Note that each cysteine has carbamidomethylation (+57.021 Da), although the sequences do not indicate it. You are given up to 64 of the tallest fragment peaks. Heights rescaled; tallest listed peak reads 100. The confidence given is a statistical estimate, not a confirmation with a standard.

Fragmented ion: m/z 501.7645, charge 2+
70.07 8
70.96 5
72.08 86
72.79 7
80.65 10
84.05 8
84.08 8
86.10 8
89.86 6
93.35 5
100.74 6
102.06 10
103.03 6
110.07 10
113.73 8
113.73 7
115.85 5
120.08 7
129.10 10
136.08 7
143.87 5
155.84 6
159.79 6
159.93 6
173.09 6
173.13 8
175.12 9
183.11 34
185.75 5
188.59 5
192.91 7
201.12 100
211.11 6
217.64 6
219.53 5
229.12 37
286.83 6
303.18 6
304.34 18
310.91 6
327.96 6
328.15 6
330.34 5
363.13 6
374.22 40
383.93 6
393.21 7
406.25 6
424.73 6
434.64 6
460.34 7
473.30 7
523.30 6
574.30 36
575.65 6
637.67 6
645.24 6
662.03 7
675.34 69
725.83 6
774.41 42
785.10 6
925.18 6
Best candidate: EVVTAEAGAR
Reliability: almost certain, 99%
Modifications: none; Formula: C41H71N13O16; Monoisotopic mass: 1001.5142 Da; Precursor mass error: +0.3 ppm; Explained intensity: 56%; Cleavages seen: 6 of 9
What each peak is: 72.08 -> immonium V; 84.05 -> immonium E-H2O; 102.06 -> a1; 173.09 -> TA internal; 175.12 -> y1; 201.12 -> a2; 211.11 -> b2-H2O; 229.12 -> b2; 303.18 -> y3; 374.22 -> y4; 574.30 -> y6; 675.34 -> y7; 774.41 -> y8

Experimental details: The proteins underwent trypsin digestion. What were the spectra measured on? Q Exactive.